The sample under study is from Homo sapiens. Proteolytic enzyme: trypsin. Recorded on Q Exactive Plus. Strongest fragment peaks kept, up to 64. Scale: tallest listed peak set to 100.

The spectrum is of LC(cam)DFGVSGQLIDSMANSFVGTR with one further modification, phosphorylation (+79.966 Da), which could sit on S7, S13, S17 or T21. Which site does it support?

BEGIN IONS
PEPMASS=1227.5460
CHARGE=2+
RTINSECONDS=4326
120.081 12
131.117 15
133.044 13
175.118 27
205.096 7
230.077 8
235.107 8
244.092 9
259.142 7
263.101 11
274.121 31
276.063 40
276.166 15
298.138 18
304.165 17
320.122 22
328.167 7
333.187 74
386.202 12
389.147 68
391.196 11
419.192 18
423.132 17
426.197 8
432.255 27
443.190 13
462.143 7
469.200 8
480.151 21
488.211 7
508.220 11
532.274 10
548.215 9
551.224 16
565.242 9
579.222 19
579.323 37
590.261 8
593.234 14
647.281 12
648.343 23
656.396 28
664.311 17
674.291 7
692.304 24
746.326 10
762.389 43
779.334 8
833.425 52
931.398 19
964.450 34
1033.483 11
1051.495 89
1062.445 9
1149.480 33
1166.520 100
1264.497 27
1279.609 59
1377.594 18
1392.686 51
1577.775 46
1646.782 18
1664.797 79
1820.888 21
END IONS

Position of the modification: S17. Written out: LC(cam)DFGVSGQLIDSMANS(ph)FVGTR. y6 at 746.326, y8 at 931.398 and y9 at 1062.445: consistent with S17, not with S13. Modification at S17 explains y3 at 333.187, y4 at 432.255 and y5 at 579.323; modification at T21 does not. Fits S17, not S7: y8 at 931.398, y10 at 1149.480 and y11 at 1264.497.

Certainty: 99%
Fragment annotation:
* 175.118 = y1
* 276.166 = y2
* 333.187 = y3
* 432.255 = y4
* 579.323 = y5
* 746.326 = y6
* 931.398 = y8
* 1062.445 = y9
* 1149.480 = y10
* 1264.497 = y11
* 1377.594 = y12
* 274.121 = b2
* 389.147 = b3
* 593.234 = b5
* 692.304 = b6
* 779.334 = b7
* 259.142 = y2-NH3
* 648.343 = y6-H3PO4
* 762.389 = y7-H3PO4
* 833.425 = y8-H3PO4
* 1051.495 = y10-H3PO4
* 1166.520 = y11-H3PO4
* 1279.609 = y12-H3PO4
* 1392.686 = y13-H3PO4
* 1577.775 = y15-H3PO4
* 1664.797 = y16-H3PO4
* 1820.888 = y18-H3PO4
* 674.291 = b6-H2O
* 565.242 = a5
* 664.311 = a6
* 205.096 = internal FG
* 235.107 = internal DF-CO
* 263.101 = internal DF
* 276.063 = internal C(cam)D
* 304.165 = internal FGV
* 320.122 = internal DFG
* 386.202 = internal SGQL
* 391.196 = internal FGVS
* 419.192 = internal DFGV
* 423.132 = internal C(cam)DF
* 480.151 = internal C(cam)DFG
* 120.081 = imm F
* 133.044 = imm C(cam)